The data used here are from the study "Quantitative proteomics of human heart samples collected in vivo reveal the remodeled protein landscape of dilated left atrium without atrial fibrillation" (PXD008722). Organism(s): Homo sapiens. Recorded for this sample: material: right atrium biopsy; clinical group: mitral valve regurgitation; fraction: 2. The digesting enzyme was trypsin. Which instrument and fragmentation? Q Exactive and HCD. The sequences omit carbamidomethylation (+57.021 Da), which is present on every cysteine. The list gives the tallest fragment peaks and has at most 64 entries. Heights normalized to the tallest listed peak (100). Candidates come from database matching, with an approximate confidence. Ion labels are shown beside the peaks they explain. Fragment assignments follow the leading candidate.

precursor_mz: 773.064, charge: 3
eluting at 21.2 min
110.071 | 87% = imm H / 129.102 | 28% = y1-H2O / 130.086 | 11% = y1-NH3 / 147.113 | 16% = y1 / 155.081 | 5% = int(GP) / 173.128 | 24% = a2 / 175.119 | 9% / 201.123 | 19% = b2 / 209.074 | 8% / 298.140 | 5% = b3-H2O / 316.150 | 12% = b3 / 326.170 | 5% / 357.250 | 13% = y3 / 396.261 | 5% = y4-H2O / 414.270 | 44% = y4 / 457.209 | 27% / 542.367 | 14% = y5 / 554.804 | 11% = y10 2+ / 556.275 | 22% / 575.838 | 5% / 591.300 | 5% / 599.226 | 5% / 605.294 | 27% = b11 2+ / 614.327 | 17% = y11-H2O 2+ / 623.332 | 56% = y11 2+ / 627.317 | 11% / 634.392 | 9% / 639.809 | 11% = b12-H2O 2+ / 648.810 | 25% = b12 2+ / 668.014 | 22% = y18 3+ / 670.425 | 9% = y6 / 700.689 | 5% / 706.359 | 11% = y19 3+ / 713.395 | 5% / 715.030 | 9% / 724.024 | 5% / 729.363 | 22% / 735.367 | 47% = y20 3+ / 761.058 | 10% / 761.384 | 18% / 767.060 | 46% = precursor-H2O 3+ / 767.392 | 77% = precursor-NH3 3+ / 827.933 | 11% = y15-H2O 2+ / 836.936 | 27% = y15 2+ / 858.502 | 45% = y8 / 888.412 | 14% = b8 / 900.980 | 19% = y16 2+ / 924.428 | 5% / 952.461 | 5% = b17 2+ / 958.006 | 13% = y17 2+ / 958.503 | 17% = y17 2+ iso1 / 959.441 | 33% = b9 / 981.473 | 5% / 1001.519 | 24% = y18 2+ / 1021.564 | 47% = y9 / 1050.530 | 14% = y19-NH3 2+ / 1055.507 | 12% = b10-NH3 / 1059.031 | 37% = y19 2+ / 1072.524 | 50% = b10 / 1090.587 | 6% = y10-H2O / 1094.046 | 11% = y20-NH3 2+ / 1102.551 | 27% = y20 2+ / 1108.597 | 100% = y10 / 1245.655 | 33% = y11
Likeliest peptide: LSDSNKENALHSYSTQKGPLK
Estimated confidence: 99%
Chemical formula: C99H161N29O35 | Calculated monoisotopic mass: 2316.1710 Da | Share of listed intensity explained: 86% | Cleavages seen: 17 of 20 | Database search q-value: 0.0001 | From protein: TRIO and F-actin-binding protein (TRIOBP, Q9H2D6) | Location: 1897-1917 | Neutral mass: 2316.170 Da